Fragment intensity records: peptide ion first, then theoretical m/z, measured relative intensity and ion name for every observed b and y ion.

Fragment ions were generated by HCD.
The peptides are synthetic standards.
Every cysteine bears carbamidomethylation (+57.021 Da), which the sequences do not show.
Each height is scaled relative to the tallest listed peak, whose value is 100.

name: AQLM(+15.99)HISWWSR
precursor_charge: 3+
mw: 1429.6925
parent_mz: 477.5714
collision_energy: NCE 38
mz: [721.342, 834.426, 175.119, 448.230, 971.485, 634.310, 200.103, 262.151, 486.246, 797.397, 492.242, 313.187]
intensity: [100, 49, 45, 30, 24, 23, 19, 17, 16, 2, 2, 2]
ann: ["y5", "y6", "y1", "y3", "y7", "y4", "b2", "y2", "y7(2+)", "b7", "b8(2+)", "b3"]

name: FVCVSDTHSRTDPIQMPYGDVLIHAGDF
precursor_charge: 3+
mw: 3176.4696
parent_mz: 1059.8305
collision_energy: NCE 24
mz: [1303.632, 703.312, 937.930, 546.231, 872.410, 407.175, 808.380, 652.320, 1185.071, 1336.624, 1043.516, 1405.616, 1434.672, 994.975, 871.467, 247.144, 1386.158, 886.937, 593.275, 1260.088, 1772.868]
intensity: [100, 96, 93, 78, 70, 52, 34, 32, 30, 29, 28, 28, 26, 26, 24, 22, 22, 21, 19, 17, 17]
ann: ["y12", "b12(2+)", "b16(2+)", "y5", "b15(2+)", "b3", "b14(2+)", "y12(2+)", "y21(2+)", "y24(2+)", "y10", "b12", "y13", "y18(2+)", "y8", "b2", "y25(2+)", "y16(2+)", "b5", "b22(2+)", "y16"]

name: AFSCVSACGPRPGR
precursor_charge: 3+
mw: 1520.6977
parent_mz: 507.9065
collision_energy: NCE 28
mz: [652.303, 479.238, 528.772, 608.787, 219.113, 435.722, 306.145, 329.193, 725.838, 175.119, 400.203, 232.140, 320.188]
intensity: [100, 41, 36, 28, 11, 5, 2, 2, 2, 2, 2, 1, 1]
ann: ["y12(2+)", "y9(2+)", "y10(2+)", "y11(2+)", "b2", "y8(2+)", "b3", "y3", "y13(2+)", "y1", "y7(2+)", "y2", "y6(2+)"]

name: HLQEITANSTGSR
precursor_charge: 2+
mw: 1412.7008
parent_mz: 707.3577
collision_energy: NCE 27
mz: [1163.565, 251.150, 793.380, 1035.506, 692.332, 621.336, 906.464, 508.251, 1276.649, 379.209, 907.463, 175.119]
intensity: [100, 100, 43, 30, 28, 24, 20, 19, 16, 14, 9, 9]
ann: ["y11", "b2", "y8", "y10", "y7", "b5", "y9", "b4", "y12", "b3", "b8", "y1"]

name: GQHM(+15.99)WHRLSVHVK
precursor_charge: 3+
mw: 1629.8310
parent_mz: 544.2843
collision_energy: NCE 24
mz: [723.383, 693.336, 742.870, 147.113, 654.853, 246.181, 186.087, 581.336, 488.296, 323.146, 419.767]
intensity: [100, 96, 73, 45, 43, 28, 27, 17, 16, 14, 8]
ann: ["y11(2+)", "b11(2+)", "b12(2+)", "y1", "y10(2+)", "y2", "b2", "y9(2+)", "y8(2+)", "b3", "y7(2+)"]

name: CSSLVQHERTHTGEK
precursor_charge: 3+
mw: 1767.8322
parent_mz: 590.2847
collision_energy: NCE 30
mz: [761.392, 804.908, 661.334, 611.800, 717.876, 248.070, 547.771, 335.102, 812.372, 147.113, 811.871, 434.225, 479.241, 333.177, 718.839, 414.720]
intensity: [100, 41, 37, 22, 21, 19, 11, 10, 7, 7, 6, 3, 3, 3, 2, 2]
ann: ["y13(2+)", "y14(2+)", "y11(2+)", "y10(2+)", "y12(2+)", "b2", "y9(2+)", "b3", "b7", "y1", "b14(2+)", "y4", "y8(2+)", "y3", "b12(2+)", "y7(2+)"]

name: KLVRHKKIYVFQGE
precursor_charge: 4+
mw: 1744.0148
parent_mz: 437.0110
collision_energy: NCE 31
mz: [148.060, 633.414, 471.634, 706.948, 205.082, 422.612, 634.415, 583.880, 762.510, 242.186, 533.328, 502.348, 381.758]
intensity: [100, 81, 64, 52, 51, 31, 30, 26, 10, 6, 5, 4, 3]
ann: ["y1", "b10(2+)", "b11(3+)", "b11(2+)", "y2", "b10(3+)", "b5", "b9(2+)", "b6", "b2", "b13(3+)", "b8(2+)", "b6(2+)"]

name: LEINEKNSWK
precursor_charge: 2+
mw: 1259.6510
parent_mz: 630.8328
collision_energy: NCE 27
mz: [509.769, 243.134, 905.448, 1018.532, 574.291, 147.113, 662.362, 791.405, 453.227, 534.267, 356.218, 333.192, 1114.553, 420.224, 599.304, 1147.574, 928.473, 470.261, 841.441, 727.398, 557.780, 421.224, 396.206]
intensity: [100, 74, 47, 43, 38, 18, 16, 15, 13, 12, 7, 7, 6, 6, 6, 6, 6, 3, 3, 2, 1, 1, 1]
ann: ["y8(2+)", "b2", "y7", "y8", "y9(2+)", "y1", "y5", "y6", "y7(2+)", "y4", "b3", "y2", "b9", "y3", "b5", "y9", "b8", "b4", "b7", "b6", "b9(2+)", "b7(2+)", "y6(2+)"]

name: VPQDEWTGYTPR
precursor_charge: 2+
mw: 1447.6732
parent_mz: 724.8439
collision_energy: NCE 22
mz: [675.310, 694.352, 373.219, 593.304, 626.783, 880.431, 272.172, 1124.501, 1252.559, 569.257, 197.128, 440.214, 755.336, 1009.474, 325.187, 1076.468, 856.384, 1177.516, 536.283, 175.119, 913.405, 1349.612]
intensity: [100, 11, 10, 9, 9, 8, 8, 7, 7, 7, 7, 4, 4, 4, 3, 3, 2, 2, 1, 1, 1, 1]
ann: ["y11(2+)", "y6", "y3", "y5", "y10(2+)", "y7", "y2", "y9", "y10", "b5", "b2", "b4", "b6", "y8", "b3", "b9", "b7", "b10", "y4", "y1", "b8", "y11"]

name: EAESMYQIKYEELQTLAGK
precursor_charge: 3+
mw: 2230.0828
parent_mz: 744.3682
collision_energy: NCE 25
mz: [1016.009, 201.087, 842.451, 147.113, 640.348, 1151.594, 696.890, 204.134, 952.408, 275.171, 617.362, 489.303, 859.488, 388.255, 622.287]
intensity: [100, 68, 23, 20, 19, 15, 15, 14, 13, 13, 12, 11, 10, 9, 7]
ann: ["y17(2+)", "b2", "y14(2+)", "y1", "y11(2+)", "y10", "y12(2+)", "y2", "b8", "y3", "y6", "y5", "y8", "y4", "b10(2+)"]

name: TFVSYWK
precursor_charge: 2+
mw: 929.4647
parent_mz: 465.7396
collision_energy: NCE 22
mz: [682.356, 249.123, 583.287, 829.424, 348.192, 415.216, 496.255, 333.192, 147.113, 341.682, 435.224, 784.366, 598.287]
intensity: [100, 41, 28, 7, 4, 4, 3, 3, 1, 1, 1, 1, 1]
ann: ["y5", "b2", "y4", "y6", "b3", "y6(2+)", "y3", "y2", "y1", "y5(2+)", "b4", "b6", "b5"]